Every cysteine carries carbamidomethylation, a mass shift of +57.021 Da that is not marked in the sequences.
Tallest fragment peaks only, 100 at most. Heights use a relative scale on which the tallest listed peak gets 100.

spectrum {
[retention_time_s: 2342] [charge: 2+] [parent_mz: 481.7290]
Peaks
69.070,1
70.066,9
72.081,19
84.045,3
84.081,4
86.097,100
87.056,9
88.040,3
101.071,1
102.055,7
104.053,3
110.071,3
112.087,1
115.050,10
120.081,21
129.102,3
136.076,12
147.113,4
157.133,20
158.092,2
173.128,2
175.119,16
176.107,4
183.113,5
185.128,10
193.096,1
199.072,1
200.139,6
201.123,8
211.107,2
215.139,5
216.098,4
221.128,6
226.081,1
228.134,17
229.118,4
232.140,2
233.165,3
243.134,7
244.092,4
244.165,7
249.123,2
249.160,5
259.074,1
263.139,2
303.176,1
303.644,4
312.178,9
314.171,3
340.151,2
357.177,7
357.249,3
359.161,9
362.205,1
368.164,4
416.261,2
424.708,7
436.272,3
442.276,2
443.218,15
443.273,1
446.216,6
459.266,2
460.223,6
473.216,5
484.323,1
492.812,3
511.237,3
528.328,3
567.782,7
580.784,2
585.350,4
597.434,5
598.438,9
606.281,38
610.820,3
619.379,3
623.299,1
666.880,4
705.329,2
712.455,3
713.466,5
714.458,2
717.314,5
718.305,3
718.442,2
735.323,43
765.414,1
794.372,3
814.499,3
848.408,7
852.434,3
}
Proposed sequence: [+43.0058]-AIEYMHR (favoured, 75%)
Neutral mass: 961.443 Da
What each peak is: 86.097: L/I immonium, 735.323: y5, 606.281: y4, 228.134: b2, 175.119: y1, 443.218: y3, 136.076: Y immonium, 115.050: b1, 359.161: y5-H2O^2+, 312.178: y2, 87.056: a1, 424.708: y6^2+, 357.177: b3, 102.055: E immonium, 848.408: y6, 243.134: internal IE, 200.139: a2, 473.216: precursor-NH3^2+, 215.139: internal IE-CO, 717.314: y5-H2O, 303.644: y4^2+, 368.164: y5^2+, 110.071: H immonium, 104.053: M immonium, 84.045: E-H2O immonium, 158.092: y1-NH3, 112.087: R-NH3 immonium

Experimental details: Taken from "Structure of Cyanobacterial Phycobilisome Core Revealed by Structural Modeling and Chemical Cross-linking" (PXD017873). The specimen is from Synechocystis sp. PCC 6803 substr. GT-S. Recorded for this sample: treatment: BS3 chemical cross-linking. Peptides were produced with trypsin as the protease. The instrument used was Q Exactive HF.